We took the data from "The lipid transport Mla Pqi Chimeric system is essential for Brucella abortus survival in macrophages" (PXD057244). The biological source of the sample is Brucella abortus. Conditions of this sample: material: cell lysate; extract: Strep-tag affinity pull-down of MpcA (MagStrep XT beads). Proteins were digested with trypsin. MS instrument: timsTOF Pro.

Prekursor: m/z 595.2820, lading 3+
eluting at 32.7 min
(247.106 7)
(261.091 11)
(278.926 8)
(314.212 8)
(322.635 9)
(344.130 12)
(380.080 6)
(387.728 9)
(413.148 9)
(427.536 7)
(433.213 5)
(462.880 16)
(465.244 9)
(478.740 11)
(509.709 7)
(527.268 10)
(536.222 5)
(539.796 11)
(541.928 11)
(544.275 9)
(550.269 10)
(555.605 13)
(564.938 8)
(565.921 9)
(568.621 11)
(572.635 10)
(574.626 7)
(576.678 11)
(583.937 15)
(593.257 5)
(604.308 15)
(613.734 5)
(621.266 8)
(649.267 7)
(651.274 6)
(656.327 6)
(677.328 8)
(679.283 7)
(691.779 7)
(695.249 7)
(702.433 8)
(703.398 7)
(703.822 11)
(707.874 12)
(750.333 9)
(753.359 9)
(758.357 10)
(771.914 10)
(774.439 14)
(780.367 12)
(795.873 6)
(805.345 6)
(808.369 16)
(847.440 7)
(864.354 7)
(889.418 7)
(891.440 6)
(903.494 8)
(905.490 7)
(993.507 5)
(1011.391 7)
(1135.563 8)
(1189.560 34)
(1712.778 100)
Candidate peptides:
  APFDM[Oxidation]ATMEADKEAIK, probability 85%
Modifications: oxidation on M5; Molecular formula: C76H122N18O27S2; Calculated monoisotopic mass: 1782.8168 Da; Precursor mass error: +4.1 ppm; Protein match: Outer membrane protein assembly factor BamA (bamA, Q57CY5); Position in protein: 135-150; Species: Brucella abortus; Neutral mass: 1782.824 Da; Residues whose order the peaks leave open: F3-D4, M5-A6, T7-M8, D11-K16
Fragment annotation:
314.212: y3-NH3
387.728: y7^2+
649.267: b6
677.328: y12^2+
703.398: y6
774.439: y7
808.369: y14^2+
903.494: y8
1135.563: y10
1189.560: y11-NH3
1712.778: y15